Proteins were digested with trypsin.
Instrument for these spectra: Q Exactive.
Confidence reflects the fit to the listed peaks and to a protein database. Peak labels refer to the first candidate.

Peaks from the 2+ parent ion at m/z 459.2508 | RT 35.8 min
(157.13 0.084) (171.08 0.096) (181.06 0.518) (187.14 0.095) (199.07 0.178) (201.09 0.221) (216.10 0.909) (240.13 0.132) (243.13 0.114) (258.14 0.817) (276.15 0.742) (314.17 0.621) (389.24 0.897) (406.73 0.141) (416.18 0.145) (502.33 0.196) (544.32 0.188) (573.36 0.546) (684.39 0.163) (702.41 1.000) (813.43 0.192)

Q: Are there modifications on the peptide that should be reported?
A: No, there is none to report.

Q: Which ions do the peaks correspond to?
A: 199.07 b2-NH3, 201.09 int EA, 216.10 b2, 243.13 int LE, 258.14 y2-H2O, 276.15 y2, 314.17 int EAI, 389.24 y3, 406.73 y7-H2O^2+, 416.18 b4, 502.33 y4, 573.36 y5, 684.39 y6-H2O, 702.41 y6, 813.43 y7-NH3

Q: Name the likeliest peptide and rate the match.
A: SQEAILEK
ID confidence: firm
Also possible: n/a

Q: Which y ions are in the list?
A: y2, y3, y4, y5 and y6.

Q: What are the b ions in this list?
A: b2 and b4.